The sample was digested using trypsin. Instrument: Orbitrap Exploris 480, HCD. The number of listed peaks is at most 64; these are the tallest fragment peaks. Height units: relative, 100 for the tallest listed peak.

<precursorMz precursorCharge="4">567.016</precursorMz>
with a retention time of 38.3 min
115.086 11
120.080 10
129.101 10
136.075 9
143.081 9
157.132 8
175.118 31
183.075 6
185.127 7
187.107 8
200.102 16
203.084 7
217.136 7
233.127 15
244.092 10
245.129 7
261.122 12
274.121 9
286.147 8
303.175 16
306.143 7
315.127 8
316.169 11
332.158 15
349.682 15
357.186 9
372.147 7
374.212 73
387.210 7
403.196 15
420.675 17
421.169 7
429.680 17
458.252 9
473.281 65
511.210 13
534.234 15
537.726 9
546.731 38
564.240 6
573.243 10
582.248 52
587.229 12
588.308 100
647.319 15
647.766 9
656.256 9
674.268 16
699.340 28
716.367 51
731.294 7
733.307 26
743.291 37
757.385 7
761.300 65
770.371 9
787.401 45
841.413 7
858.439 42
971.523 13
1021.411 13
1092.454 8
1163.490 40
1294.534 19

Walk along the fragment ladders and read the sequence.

The precursor is at m/z 567.016, its charge is 4+, and its neutral mass is 2264.035 Da.

y ions read from the C-terminal end; the starting point is water plus a proton (19.018):
y1 175.118: +156.100 = R
y2 303.175: +128.057 = Q
y3 374.212: +71.037 = A
y4 473.281: +99.069 = V
y5 588.308: +115.027 = D
y6 716.367: +128.059 = Q
y7 787.401: +71.034 = A
y8 858.439: +71.038 = A
y9 971.523: +113.084 = L/I
Subtract the last y ion from the whole peptide (MH+): 1293.52 = a gap (residues unknown)

With a proton (1.007) as the starting point, the b ladder from the N-terminus reads:
b 674.268: +673.261 = a gap (residues unknown)
b 761.300: +87.032 = S
b 1021.411: +260.111 = a gap that may be L/I + M(+15.99), or P + Y (this step gives no order)
b 1092.454: +71.043 = A
b 1163.490: +71.036 = A
b 1294.534: +131.044 = M

Putting the steps together: (673.261 Da)S(260.111 Da)AAMLAAQDVAQR. This is not a full sequence. L = Leu or Ile.

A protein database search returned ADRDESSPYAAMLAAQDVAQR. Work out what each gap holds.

ADRDES weighs 673.267, for the gap of 673.261.
PY weighs 260.116, for the gap of 260.111.
The peptide's calculated mass is 2264.049 Da.

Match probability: 99%
Identified fragments:
115.086,internal-AA-28
136.075,immonium Y
143.081,internal-AA
157.132,internal-LA-28
175.118,y1
185.127,internal-LA
200.102,internal-AQ
203.084,internal-AM
217.136,internal-ML-28
233.127,internal-PY-28
244.092,internal-QD
245.129,internal-ML
261.122,internal-PY
274.121,internal-AAM
286.147,y2-17
303.175,y2
306.143,internal-YAA
315.127,internal-AQD
316.169,internal-AML
332.158,internal-PYA
349.682,y6-18^2+
357.186,y3-17
372.147,b7-18^2+
374.212,y3
403.196,internal-PYAA
420.675,b8-18^2+
421.169,b8-17^2+
429.680,b8^2+
473.281,y4
511.210,b9^2+
534.234,internal-PYAAM
537.726,b10-18^2+
546.731,b10^2+
573.243,b11-18^2+
582.248,b11^2+
588.308,y5
647.319,internal-PYAAML
647.766,b12^2+
656.256,b6-18
674.268,b6
699.340,y6-17
716.367,y6
733.307,a7
743.291,b7-18
761.300,b7
770.371,y7-17
787.401,y7
841.413,y8-17
858.439,y8
971.523,y9
1021.411,b9
1092.454,b10
1163.490,b11
1294.534,b12